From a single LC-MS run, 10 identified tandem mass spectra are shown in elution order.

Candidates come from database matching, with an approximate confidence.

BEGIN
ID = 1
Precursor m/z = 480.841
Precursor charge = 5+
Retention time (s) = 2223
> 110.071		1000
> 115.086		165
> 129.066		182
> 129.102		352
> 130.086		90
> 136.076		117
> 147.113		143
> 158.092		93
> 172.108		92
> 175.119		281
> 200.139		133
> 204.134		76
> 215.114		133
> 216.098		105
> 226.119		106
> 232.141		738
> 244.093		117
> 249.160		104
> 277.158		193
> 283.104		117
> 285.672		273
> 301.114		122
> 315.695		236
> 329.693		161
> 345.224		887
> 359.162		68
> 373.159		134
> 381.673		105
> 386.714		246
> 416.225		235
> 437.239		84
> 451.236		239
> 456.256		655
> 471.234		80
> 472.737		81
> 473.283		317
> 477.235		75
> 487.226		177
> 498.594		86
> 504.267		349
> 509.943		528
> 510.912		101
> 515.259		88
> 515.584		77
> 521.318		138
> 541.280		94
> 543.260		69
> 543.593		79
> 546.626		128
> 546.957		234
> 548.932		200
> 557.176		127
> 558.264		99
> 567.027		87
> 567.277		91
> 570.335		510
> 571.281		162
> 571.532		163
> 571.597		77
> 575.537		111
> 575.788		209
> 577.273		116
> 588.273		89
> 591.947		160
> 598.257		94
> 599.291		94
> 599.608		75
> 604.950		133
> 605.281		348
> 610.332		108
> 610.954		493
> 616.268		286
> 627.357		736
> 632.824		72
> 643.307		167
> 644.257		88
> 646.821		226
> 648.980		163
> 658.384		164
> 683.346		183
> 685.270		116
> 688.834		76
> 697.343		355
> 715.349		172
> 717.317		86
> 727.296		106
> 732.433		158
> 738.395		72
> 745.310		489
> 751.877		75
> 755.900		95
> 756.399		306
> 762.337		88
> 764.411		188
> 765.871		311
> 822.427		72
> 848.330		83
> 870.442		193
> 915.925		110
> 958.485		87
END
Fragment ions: 175.12 y1+ +R, 232.14 y2+ +G, 345.22 y3+ +I, 473.28 y4+ +Q, 570.34 y5+ +P, 285.67 y5++, 627.36 y6+ +G, 756.40 y7+ +E, 870.44 y8+ +N, 764.41 y14++, 509.94 y14+++, 216.10 b2+ +TN, 487.23 b4+ +RD, 616.27 b5+ +E, 745.31 b6+ +E, 373.16 b6++, 697.34 b12++, 765.87 b13++ +H, 548.93 b14+++ +N, 591.95 b15+++ +E, 915.93 b16++ +G, 610.95 b16+++, 643.31 b17+++ +P, 158.09 y1-NH3+, 215.11 y2-NH3+, 456.26 y4-NH3+, 277.16 y5-NH3++, 610.33 y6-NH3+, 738.40 y7-H2O+, 755.90 y14-NH3++, 598.26 b5-H2O+, 727.30 b6-H2O+, 688.83 b12-NH3++, 588.27 a5+, 717.32 a6+, 477.24 parent-H2O^5, 226.12 QP internal, 244.09 NE internal, 283.10 NEG-H2O internal, 301.11 NEG internal, 521.32 PARPV internal, 577.27 PVHNE internal, 110.07 immonium H
Possible sequences:
1. TNRDEEQPARPVHNEGPQIGR | confident, 99%
Modified residues: none; Share of listed intensity explained: 60%; Order not fixed by the main ion series: T1-N2, R3-D4, P8-V12

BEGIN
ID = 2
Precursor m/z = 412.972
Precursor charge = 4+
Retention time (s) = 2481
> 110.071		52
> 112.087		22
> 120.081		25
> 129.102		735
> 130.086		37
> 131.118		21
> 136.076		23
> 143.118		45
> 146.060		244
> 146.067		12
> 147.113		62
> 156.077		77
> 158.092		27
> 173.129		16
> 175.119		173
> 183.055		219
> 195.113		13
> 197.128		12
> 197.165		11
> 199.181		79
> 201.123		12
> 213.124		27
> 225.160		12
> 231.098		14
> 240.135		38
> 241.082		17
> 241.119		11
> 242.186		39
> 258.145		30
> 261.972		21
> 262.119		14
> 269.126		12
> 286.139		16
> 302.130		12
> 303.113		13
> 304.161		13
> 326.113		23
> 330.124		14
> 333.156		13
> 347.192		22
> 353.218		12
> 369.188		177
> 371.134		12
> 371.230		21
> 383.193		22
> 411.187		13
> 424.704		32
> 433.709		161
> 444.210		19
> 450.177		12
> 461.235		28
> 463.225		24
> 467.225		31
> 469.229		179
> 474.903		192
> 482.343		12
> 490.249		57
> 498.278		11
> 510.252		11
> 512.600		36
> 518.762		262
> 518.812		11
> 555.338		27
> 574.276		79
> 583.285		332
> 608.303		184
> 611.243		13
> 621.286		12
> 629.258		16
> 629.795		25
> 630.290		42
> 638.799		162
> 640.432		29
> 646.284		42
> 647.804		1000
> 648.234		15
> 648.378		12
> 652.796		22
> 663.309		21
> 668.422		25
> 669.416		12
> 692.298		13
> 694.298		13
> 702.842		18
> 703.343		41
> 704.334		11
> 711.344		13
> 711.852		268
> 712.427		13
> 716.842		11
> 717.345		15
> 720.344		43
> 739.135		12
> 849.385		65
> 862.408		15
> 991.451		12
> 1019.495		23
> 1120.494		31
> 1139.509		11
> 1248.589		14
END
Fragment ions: 175.12 y1+ +R, 304.16 y2+ +E, 467.23 y3+ +Y, 369.19 y5++ +NR, 433.71 y6++ +E, 490.25 y7++ +I, 518.76 y8++ +G, 583.29 y9++ +E, 647.80 y10++ +E, 711.85 y11++ +K, 474.90 y11+++, 512.60 y12+++ +I, 158.09 y1-NH3+, 720.34 y5-NH3+, 849.39 y6-NH3+, 424.70 y6-H2O++, 1019.50 y8-NH3+, 510.25 y8-NH3++, 574.28 y9-H2O++, 638.80 y10-H2O++, 702.84 y11-H2O++, 703.34 y11-NH3++, 199.18 a2+, 240.14 KE-H2O internal, 242.19 IK internal, 258.15 KE internal, 353.22 IKE-H2O internal, 371.23 IKE internal, 444.21 KEEG internal, 112.09 immonium R-NH3, 136.08 immonium Y
Possible sequences:
1. IIKEEGIENRYER | confident, 99%
Modified residues: none; Share of listed intensity explained: 55%; Order not fixed by the main ion series: N9-R10

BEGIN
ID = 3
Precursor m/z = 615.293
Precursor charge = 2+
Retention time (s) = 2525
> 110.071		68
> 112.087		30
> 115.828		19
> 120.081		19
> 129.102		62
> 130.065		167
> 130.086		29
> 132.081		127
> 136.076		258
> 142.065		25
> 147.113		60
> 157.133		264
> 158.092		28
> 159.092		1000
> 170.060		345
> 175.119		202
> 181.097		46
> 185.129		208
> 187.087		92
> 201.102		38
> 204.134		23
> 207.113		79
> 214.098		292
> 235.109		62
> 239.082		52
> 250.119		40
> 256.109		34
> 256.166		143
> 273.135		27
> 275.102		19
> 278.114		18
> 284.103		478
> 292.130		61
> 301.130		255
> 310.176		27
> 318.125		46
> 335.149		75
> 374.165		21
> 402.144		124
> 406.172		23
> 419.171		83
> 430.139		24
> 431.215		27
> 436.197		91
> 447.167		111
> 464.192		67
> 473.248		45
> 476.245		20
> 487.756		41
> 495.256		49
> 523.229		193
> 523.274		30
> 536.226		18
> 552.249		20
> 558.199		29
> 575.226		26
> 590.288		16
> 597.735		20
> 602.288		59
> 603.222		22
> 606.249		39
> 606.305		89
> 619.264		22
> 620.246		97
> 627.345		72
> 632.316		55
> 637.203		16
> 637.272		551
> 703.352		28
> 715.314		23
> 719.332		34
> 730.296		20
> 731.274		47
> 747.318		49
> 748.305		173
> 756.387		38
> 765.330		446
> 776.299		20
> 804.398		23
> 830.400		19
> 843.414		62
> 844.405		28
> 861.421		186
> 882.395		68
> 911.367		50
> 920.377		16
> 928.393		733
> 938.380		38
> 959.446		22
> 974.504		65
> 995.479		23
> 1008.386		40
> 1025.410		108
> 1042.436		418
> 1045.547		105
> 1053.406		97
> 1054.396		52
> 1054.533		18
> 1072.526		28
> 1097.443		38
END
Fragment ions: 147.11 y1+ +K, 204.13 y2+ +G, 476.25 y5+ +NAS, 590.29 y6+ +N, 719.33 y7+ +E, 882.40 y8+ +Y, 995.48 y9+ +I, 235.11 b2+ +AY, 129.10 y1-H2O+, 130.09 y1-NH3+, 207.11 a2+, 136.08 immonium Y
Possible sequences:
1. AYIYENNASGK | fairly confident, 90%
Modified residues: none; Share of listed intensity explained: 7%; Order not fixed by the main ion series: A1-Y2, N7-S9

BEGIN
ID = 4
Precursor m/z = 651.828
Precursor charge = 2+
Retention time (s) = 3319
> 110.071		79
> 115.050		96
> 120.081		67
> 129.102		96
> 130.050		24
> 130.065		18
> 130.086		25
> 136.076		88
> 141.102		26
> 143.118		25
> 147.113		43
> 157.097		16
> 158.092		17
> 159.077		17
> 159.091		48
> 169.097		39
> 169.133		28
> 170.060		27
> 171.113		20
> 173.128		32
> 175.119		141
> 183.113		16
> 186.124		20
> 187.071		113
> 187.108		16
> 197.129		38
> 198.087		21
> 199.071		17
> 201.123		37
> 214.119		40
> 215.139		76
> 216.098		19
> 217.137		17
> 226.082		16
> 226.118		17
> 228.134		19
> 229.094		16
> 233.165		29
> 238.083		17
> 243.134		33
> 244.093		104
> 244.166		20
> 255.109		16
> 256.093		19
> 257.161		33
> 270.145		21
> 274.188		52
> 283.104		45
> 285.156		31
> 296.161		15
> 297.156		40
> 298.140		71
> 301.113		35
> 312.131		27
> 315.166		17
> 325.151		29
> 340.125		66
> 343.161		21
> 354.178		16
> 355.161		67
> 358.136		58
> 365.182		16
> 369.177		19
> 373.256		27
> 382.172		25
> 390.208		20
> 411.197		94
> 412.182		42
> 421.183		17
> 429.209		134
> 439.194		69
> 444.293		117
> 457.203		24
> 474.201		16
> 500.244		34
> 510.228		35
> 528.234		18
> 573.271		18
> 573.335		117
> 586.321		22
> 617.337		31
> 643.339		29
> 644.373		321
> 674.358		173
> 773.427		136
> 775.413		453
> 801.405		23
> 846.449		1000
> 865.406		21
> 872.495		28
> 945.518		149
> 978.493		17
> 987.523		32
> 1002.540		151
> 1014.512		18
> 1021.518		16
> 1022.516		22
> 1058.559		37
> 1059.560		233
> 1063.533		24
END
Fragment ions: 175.12 y1+ +R, 274.19 y2+ +V, 373.26 y3+ +V, 444.29 y4+ +A, 573.34 y5+ +E, 644.37 y6+ +A, 775.41 y7+ +M, 846.45 y8+ +A, 945.52 y9+ +V, 1002.54 y10+ +G, 1059.56 y11+ +G, 115.05 b2+ +GG, 244.09 b3+ +E, 301.11 b4+ +G, 358.14 b5+ +G, 457.20 b6+ +V, 158.09 y1-NH3+, 257.16 y2-NH3+, 226.08 b3-H2O+, 283.10 b4-H2O+, 340.13 b5-H2O+, 439.19 b6-H2O+, 510.23 b7-H2O+, 216.10 a3+, 429.21 a6+, 129.10 GV-CO internal, 143.12 VA-CO internal, 157.10 GV internal, 159.08 GE-CO internal, 171.11 VA internal, 187.07 GE internal, 214.12 GGV internal, 228.13 GVA internal, 285.16 GGVA internal, 343.16 EGGV internal
Possible sequences:
1. GGEGGVAMAEAVVR | confident, 99%
Modified residues: none; Share of listed intensity explained: 64%; Order not fixed by the main ion series: none

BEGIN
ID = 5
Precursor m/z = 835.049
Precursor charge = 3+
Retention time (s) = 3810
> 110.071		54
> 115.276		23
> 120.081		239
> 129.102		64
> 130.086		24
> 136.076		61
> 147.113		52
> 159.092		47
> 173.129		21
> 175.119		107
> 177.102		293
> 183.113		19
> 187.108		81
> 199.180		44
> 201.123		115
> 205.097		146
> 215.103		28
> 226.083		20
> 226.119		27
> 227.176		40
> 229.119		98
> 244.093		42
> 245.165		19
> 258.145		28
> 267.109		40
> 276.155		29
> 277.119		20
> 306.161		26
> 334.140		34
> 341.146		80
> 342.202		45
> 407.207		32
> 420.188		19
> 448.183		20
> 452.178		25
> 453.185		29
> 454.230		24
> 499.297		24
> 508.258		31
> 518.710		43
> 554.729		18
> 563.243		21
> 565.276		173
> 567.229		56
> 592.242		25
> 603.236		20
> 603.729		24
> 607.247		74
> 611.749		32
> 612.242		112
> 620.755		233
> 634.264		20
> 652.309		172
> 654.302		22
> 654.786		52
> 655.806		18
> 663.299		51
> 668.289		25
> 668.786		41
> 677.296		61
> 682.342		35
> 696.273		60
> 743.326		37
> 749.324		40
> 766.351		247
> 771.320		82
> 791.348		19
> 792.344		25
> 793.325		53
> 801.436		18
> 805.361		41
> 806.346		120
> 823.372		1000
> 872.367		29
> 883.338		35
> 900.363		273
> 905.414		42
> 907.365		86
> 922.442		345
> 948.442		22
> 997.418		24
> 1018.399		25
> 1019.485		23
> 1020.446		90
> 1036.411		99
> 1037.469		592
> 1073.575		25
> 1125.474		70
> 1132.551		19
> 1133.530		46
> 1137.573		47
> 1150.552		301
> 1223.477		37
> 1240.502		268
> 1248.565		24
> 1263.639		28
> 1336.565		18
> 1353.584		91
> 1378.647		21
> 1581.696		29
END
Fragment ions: 175.12 y1+ +R, 306.16 y2+ +M, 407.21 y3+ +T, 508.26 y4+ +T, 565.28 y5+ +G, 652.31 y6+ +S, 766.35 y7+ +N, 823.37 y8+ +G, 922.44 y9+ +V, 1037.47 y10+ +D, 1150.55 y11+ +L, 1263.64 y12+ +I, 205.10 b2+ +GF, 334.14 b3+ +E, 448.18 b4+ +N, 634.26 b5+ +W, 771.32 b6+ +H, 900.36 b7+ +E, 997.42 b8+ +P, 1125.47 b9+ +Q, 563.24 b9++, 1240.50 b10+ +D, 620.76 b10++, 1353.58 b11+ +I, 677.30 b11++, 1581.70 b13+ +LD, 791.35 b13++, 749.32 y7-NH3+, 805.36 y8-H2O+, 806.35 y8-NH3+, 905.41 y9-NH3+, 1020.45 y10-NH3+, 1132.55 y11-H2O+, 1133.53 y11-NH3+, 1019.49 y18-H2O++, 883.34 b7-NH3+, 554.73 b9-NH3++, 1223.48 b10-NH3+, 611.75 b10-H2O++, 612.24 b10-NH3++, 1336.57 b11-NH3+, 668.29 b11-H2O++, 668.79 b11-NH3++, 177.10 a2+, 420.19 a4+, 743.33 a6+, 872.37 a7+, 187.11 DV-CO internal, 199.18 IL-CO internal, 201.12 DI-CO internal, 215.10 DV internal, 226.08 EN-H2O internal, 226.12 PQ internal, 227.18 IL internal, 229.12 DI internal, 244.09 EN internal, 267.11 HE internal, 277.12 FE internal, 341.15 PQD internal, 342.20 DIL internal, 453.19 WHE internal, 454.23 PQDI internal, 567.23 ENWH internal, 682.34 PQDILD internal, 110.07 immonium H, 120.08 immonium F, 159.09 immonium W
Possible sequences:
1. GFENWHEPQDILDVGNSGTTMR | confident, 99%
Modified residues: none; Share of listed intensity explained: 85%; Order not fixed by the main ion series: G1-F2

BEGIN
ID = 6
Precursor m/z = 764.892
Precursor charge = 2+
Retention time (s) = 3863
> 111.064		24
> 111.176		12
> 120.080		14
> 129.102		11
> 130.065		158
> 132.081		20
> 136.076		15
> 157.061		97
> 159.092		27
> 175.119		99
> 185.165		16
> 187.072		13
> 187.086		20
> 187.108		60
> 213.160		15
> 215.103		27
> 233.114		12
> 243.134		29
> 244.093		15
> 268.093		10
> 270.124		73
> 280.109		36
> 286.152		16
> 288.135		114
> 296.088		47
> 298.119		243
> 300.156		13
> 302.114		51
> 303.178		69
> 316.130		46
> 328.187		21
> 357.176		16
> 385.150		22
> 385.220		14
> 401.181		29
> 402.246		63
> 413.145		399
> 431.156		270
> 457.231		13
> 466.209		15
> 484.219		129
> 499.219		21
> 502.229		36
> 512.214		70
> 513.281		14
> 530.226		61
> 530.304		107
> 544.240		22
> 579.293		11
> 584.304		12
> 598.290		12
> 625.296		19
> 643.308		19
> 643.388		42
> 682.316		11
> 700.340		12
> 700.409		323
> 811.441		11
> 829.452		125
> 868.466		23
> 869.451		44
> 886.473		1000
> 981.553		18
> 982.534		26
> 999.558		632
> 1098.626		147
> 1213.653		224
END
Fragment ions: 175.12 y1+ +R, 303.18 y2+ +Q, 402.25 y3+ +V, 530.30 y4+ +Q, 643.39 y5+ +I, 700.41 y6+ +G, 829.45 y7+ +E, 886.47 y8+ +G, 999.56 y9+ +L, 1098.63 y10+ +V, 1213.65 y11+ +D, 316.13 b2+ +EW, 431.16 b3+ +D, 530.23 b4+ +V, 643.31 b5+ +L, 286.15 y2-NH3+, 385.22 y3-NH3+, 513.28 y4-NH3+, 811.44 y7-H2O+, 868.47 y8-H2O+, 869.45 y8-NH3+, 981.55 y9-H2O+, 982.53 y9-NH3+, 298.12 b2-H2O+, 413.15 b3-H2O+, 512.21 b4-H2O+, 625.30 b5-H2O+, 682.32 b6-H2O+, 288.14 a2+, 502.23 a4+, 185.17 VL-CO internal, 187.07 GE internal, 187.11 DV-CO internal, 213.16 VL internal, 215.10 DV internal, 244.09 GEG internal, 300.16 LGE internal, 302.11 WD internal, 328.19 DVL internal, 357.18 LGEG internal, 401.18 WDV internal, 159.09 immonium W
Possible sequences:
1. EWDVLGEGIQVQR | confident, 99%
Modified residues: none; Share of listed intensity explained: 84%; Order not fixed by the main ion series: E1-W2

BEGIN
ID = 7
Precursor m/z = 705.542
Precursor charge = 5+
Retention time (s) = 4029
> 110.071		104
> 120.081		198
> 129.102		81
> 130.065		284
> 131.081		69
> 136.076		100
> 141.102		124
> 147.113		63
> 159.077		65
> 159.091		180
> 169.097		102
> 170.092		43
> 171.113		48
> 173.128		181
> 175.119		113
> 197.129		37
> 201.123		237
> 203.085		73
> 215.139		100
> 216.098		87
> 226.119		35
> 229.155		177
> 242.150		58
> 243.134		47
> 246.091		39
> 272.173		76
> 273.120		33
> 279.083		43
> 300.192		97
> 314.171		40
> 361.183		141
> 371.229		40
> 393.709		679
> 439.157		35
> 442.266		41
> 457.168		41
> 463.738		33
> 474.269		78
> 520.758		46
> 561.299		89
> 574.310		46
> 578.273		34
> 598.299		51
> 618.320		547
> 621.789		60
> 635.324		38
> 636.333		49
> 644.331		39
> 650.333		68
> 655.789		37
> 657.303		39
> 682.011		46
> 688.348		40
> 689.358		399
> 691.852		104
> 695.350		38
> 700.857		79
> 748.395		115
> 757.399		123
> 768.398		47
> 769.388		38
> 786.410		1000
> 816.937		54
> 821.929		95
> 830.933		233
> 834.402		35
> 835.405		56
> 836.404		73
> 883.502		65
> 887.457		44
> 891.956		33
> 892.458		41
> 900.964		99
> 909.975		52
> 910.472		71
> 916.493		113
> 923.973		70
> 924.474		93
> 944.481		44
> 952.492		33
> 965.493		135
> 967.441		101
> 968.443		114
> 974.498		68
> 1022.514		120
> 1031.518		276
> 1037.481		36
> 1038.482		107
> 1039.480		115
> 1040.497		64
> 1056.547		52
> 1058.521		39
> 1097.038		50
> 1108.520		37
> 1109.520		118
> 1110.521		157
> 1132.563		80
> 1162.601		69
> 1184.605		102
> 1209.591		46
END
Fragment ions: 175.12 y1+ +R, 361.18 y3+ +GE, 474.27 y4+ +L, 561.30 y5+ +S, 618.32 y6+ +G, 689.36 y7+ +A, 786.41 y8+ +P, 393.71 y8++, 887.46 y9+ +T, 944.48 y10+ +G, 1058.52 y12+ +GG, 243.13 b2+ +EL, 314.17 b3+ +A, 598.30 b5+ +FH, 1162.60 b11+, 650.33 b12++ +H, 700.86 b13++ +T, 757.40 b14++ +L, 830.93 b15++ +F, 923.97 b16++ +W, 974.50 b17++ +T, 1031.52 b18++ +N, 1097.04 b19++ +M, 1132.56 b20++ +A, 768.40 y8-H2O+, 769.39 y8-NH3+, 463.74 y10-H2O++, 520.76 y12-H2O++, 578.27 y13-H2O++, 621.79 y14-H2O++, 657.30 y15-H2O++, 691.85 b13-H2O++, 748.40 b14-H2O++, 821.93 b15-H2O++, 965.49 b17-H2O++, 1022.51 b18-H2O++, 215.14 a2+, 131.08 AS-CO internal, 141.10 PA-CO internal, 159.08 AS internal, 169.10 PA internal, 171.11 LG internal, 173.13 SL-CO internal, 201.12 SL internal, 203.09 MA internal, 216.10 TN internal, 226.12 PAG internal, 246.09 NM internal, 273.12 GGGT internal, 110.07 immonium H, 120.08 immonium F, 159.09 immonium W, 924.47 b16++ isotope
Possible sequences:
1. ELAFHGSGHLLHTLFWTNMASDGGGTPAGSLGER | confident, 99%
Modified residues: none; Share of listed intensity explained: 68%; Order not fixed by the main ion series: E1-L2, F4-H5, G6-L11, S21-D22, G32-E33

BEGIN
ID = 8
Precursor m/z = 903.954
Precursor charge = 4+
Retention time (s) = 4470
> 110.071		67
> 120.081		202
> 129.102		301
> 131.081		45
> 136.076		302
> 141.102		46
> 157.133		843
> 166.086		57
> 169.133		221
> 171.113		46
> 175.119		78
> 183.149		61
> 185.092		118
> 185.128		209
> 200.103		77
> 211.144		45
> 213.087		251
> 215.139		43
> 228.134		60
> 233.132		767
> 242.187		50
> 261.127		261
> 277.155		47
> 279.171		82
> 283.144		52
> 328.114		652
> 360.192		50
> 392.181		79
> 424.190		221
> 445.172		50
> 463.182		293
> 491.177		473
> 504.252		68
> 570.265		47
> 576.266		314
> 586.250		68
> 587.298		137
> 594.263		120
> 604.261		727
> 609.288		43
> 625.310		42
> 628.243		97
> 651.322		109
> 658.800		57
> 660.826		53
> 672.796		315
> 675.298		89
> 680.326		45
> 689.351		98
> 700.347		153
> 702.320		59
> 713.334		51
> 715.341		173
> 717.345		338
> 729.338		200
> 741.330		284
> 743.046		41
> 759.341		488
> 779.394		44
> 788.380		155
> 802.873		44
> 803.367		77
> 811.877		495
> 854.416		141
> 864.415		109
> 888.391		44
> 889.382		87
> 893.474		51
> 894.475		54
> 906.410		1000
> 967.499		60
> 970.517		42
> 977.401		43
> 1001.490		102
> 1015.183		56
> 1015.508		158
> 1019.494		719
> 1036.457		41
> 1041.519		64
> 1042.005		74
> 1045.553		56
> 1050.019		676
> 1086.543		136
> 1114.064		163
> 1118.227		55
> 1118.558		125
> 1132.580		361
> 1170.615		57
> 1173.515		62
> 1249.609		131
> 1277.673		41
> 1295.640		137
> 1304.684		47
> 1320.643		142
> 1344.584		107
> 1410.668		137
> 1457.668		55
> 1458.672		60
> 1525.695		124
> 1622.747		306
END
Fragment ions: 175.12 y1+ +R, 504.25 y5+, 651.32 y6+ +F, 788.38 y7+ +H, 1015.51 y9+ +IN, 1086.54 y10+ +A, 1249.61 y11+ +Y, 625.31 y11++, 1320.64 y12+ +A, 660.83 y12++, 1001.49 y19++, 1050.02 y20++ +P, 700.35 y20+++, 1114.06 y21++ +K, 743.05 y21+++, 1170.62 y22++ +I, 1277.67 y24++ +TL, 1118.23 y31+++, 261.13 b2+ +M[Oxidation]I, 424.19 b3+ +Y, 360.19 b3-CH4SO+, 233.13 a2+, 609.29 PPEVGE internal, 110.07 immonium H, 120.08 immonium F, 136.08 immonium Y, 1118.56 y31+++ isotope
Possible sequences:
1. M[Oxidation]IYFDNSATTLIKPPEVGEAVAYAINHFGNASR | fairly confident, 90%
Modified residues: oxidation on M1; Share of listed intensity explained: 26%; Order not fixed by the main ion series: M1-I2, F4-T9, T10-L11, P15-V21, I25-N26, G29-S32

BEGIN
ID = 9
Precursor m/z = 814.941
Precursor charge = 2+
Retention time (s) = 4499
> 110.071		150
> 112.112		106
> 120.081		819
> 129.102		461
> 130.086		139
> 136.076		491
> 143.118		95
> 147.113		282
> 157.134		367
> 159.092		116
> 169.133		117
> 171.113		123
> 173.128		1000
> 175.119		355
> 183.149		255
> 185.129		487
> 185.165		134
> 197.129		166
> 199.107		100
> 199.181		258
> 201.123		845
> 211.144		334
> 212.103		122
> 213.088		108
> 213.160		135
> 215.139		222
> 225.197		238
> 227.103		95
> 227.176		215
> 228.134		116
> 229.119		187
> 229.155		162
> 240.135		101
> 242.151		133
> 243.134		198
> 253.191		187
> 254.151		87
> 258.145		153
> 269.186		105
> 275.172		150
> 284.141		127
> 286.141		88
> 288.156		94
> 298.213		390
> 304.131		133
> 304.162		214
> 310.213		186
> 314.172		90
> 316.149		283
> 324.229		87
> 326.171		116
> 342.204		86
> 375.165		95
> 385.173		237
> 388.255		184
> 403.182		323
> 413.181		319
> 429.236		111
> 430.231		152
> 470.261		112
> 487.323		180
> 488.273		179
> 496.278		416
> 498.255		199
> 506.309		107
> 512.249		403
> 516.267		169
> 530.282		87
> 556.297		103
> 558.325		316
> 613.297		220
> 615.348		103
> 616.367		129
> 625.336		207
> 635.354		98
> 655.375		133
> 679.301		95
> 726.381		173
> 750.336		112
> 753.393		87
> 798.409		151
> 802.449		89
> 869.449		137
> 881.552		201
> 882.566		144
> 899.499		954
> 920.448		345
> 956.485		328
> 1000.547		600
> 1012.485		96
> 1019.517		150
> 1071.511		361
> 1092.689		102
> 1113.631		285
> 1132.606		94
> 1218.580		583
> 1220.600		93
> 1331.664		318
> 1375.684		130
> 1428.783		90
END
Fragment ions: 175.12 y1+ +R, 506.31 y4+ +AFI, 635.35 y5+ +E, 798.41 y6+ +Y, 869.45 y7+ +A, 956.49 y8+ +S, 1071.51 y9+ +D, 1218.58 y10+ +F, 1331.66 y11+ +L, 185.13 b2+ +AI, 298.21 b3+ +I, 655.38 b6-H2O+, 157.13 a2+, 120.08 immonium F, 136.08 immonium Y
Possible sequences:
1. AIILFDSAYEAFIR | confident, 99%
Modified residues: none; Share of listed intensity explained: 23%; Order not fixed by the main ion series: A1-I2, A11-I13

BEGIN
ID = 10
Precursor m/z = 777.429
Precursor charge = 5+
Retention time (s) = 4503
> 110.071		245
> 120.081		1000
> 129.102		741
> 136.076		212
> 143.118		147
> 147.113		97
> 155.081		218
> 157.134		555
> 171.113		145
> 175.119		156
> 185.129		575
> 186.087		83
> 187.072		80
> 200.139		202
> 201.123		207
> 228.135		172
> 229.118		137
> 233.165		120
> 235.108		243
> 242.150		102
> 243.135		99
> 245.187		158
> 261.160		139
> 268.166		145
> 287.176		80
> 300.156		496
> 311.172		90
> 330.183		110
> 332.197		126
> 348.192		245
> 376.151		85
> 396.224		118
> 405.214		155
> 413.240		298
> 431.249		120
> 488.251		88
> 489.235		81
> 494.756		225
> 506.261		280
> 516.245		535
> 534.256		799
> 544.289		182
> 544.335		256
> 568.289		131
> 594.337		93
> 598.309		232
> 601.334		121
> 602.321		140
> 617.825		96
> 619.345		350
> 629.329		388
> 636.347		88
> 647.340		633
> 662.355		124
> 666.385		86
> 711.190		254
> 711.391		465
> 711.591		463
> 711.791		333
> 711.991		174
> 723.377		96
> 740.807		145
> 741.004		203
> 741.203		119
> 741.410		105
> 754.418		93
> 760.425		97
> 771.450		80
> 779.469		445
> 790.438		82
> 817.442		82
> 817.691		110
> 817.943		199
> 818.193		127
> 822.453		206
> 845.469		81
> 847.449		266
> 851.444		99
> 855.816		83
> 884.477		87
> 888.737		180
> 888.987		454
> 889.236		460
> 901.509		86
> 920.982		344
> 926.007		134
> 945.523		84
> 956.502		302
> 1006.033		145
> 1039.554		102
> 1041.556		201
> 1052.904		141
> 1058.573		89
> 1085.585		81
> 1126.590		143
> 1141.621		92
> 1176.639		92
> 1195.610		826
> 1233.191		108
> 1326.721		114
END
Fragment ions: 175.12 y1+ +R, 594.34 y4+ +YQK, 723.38 y5+ +E, 822.45 y6+ +V, 1195.61 y9+ +PEF, 598.31 y9++, 662.36 y10++ +K, 754.42 y12++ +AL, 847.45 y14++ +GE, 920.98 y15++ +F, 956.50 y16++ +A, 1006.03 y17++ +V, 1041.56 y18++ +A, 1176.64 y21++ +AAK, 1233.19 y22++ +I, 1052.90 y29+++, 711.19 y33^5, 185.13 b2+ +AI, 332.20 b3+ +F, 901.51 b18++, 157.13 a2+, 242.15 AVA internal, 268.17 PGI internal, 396.22 PGIQ internal, 110.07 immonium H, 120.08 immonium F, 136.08 immonium Y, 711.39 y33^5 isotope, 711.59 y33^5 2nd isotope, 711.79 y33^5 3rd isotope
Possible sequences:
1. AIFPGIQGGPLMHVIAAKAVAFGEALKPEFVEYQKR | fairly confident, 90%
Modified residues: none; Share of listed intensity explained: 38%; Order not fixed by the main ion series: A1-I2, P4-Q7, G8-V14, A16-K18, G23-E24, A25-L26, P28-F30, Y33-K35

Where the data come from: Digestion enzyme: trypsin. Note that the data were acquired on Orbitrap Exploris 480 with HCD fragmentation.